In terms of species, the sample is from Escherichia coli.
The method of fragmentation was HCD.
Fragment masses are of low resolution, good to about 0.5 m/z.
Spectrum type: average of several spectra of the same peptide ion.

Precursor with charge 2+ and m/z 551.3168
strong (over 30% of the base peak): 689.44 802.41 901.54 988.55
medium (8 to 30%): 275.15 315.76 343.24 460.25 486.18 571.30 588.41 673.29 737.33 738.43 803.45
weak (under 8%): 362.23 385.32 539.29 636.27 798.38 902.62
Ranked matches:
  LSVLTQGQAGK - 0.99
Formula: C47H84N14O16
Theoretical neutral mass: 1100.6190 Da
Share of listed intensity explained: 80%
Backbone bonds with an ion: 7 of 10
Fragment annotation:
275.15 y3
460.25 y5
571.30 y6-NH3
588.41 y6
689.44 y7
802.41 y8
803.45 y8 M+1
901.54 y9
902.62 y9 M+1
988.55 y10